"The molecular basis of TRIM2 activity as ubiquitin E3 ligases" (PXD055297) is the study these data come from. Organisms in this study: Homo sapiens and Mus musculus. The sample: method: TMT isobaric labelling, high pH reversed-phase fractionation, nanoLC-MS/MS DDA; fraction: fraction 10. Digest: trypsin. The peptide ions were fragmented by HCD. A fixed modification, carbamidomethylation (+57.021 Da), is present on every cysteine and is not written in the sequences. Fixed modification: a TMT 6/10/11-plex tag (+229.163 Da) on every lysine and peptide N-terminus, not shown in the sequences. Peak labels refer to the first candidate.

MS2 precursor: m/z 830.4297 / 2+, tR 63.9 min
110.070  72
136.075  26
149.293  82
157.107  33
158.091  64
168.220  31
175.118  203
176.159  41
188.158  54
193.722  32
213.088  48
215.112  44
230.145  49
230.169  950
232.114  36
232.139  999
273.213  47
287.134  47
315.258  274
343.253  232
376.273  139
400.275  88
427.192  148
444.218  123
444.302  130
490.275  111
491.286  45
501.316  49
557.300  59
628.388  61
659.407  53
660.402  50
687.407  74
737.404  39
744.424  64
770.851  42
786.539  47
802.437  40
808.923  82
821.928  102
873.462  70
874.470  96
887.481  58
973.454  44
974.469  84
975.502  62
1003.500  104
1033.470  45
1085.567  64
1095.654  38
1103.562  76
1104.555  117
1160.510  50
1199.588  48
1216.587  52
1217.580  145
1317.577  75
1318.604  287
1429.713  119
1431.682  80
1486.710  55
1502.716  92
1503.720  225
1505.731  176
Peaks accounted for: y(1) +R (175.12), y(2) +G (232.14), y(4) +PD (444.22), y(5) +L (557.30), y(9) (973.45), b(1) +I (343.25), b(2) +T (444.30), b(3) +G (501.32), b(4) +W (687.41), b(5) +G (744.42), b(6) +E (873.46), b(8) +ET (1103.56), y(1)-H2O (157.11), y(1)-NH3 (158.09), y(2)-NH3 (215.11), y(4)-NH3 (427.19), a(1) (315.26), a(4) (659.41), precursor-NH3 2+ (821.93), intact tag (230.17)
Putative peptide: ITGWGEETLPDGR, high
Modified residues: only the fixed ones
Elemental formula: C70[13C]4H115N18[15N]O24
Mass error: -1.1 ppm
Explained intensity: 53%
Cleavages seen: 10 of 12
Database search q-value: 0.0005